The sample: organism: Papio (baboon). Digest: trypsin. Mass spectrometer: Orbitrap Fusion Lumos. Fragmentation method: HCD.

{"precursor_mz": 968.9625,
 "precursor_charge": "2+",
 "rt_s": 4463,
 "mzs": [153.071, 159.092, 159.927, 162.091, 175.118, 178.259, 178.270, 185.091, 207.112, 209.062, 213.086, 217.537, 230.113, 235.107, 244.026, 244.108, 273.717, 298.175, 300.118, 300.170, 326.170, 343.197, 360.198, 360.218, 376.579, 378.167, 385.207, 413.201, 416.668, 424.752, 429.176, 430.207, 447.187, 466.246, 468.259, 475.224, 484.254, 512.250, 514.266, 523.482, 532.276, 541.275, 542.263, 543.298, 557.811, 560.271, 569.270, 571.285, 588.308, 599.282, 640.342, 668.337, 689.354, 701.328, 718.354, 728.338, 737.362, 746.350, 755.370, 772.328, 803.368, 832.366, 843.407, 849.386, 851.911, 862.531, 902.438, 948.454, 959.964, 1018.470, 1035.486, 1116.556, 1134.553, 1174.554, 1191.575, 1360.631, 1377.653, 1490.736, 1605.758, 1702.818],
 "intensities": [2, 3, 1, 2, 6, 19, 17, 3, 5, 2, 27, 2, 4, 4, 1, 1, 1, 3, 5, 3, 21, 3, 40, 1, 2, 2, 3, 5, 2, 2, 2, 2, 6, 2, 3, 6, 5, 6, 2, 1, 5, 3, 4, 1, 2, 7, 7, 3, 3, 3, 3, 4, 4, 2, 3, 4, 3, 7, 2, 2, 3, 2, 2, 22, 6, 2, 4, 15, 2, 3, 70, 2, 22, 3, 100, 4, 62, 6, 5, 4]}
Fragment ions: 175.118 [y1 +R], 360.198 [y3 +GQ], 475.224 [y4 +D], 588.308 [y5 +I], 689.354 [y6 +T], 849.386 [y7 +C(cam)], 948.454 [y8 +V], 1035.486 [y9 +S], 1134.553 [y10 +V], 1191.575 [y11 +G], 1377.653 [y12 +W], 1490.736 [y13 +L], 1605.758 [y14 +D], 1702.818 [y15 +P], 851.911 [y15 2+], 235.107 [b2 +FS], 447.187 [b4 +PD], 560.271 [b5 +L], 746.350 [b6 +W], 803.368 [b7 +G], 902.438 [b8 +V], 571.285 [y5-NH3], 832.366 [y7-NH3], 1174.554 [y11-NH3], 1360.631 [y12-NH3], 737.362 [y13-NH3 2+], 429.176 [b4-H2O], 542.263 [b5-H2O], 728.338 [b6-H2O], 207.112 [a2], 532.276 [a5], 718.354 [a6], 959.964 [parent-H2O 2+], 185.091 [internal-SP], 213.086 [internal-PD], 244.108 [internal-WG], 300.118 [internal-SPD], 300.170 [internal-LW], 326.170 [internal-PDL], 343.197 [internal-GVSV], 413.201 [internal-SPDL], 430.207 [internal-WGVS], 512.250 [internal-PDLW], 569.270 [internal-PDLWG], 668.337 [internal-PDLWGV], 159.092 [immonium W]
Top candidate: FSPDLWGVSVC(cam)TIDGQR (almost certain)
Mods: carbamidomethylation on C11
Elemental formula: C85H129N23O27S
Theoretical neutral mass: 1935.9149 Da
Precursor error: -2.3 ppm
Share of listed intensity explained: 84%
Backbone bonds with an ion: 14 of 16
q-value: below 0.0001
From protein: glutaminase (GLS, A0A096NG62)
Position in protein: 256-272
Precursor neutral mass: 1935.910 Da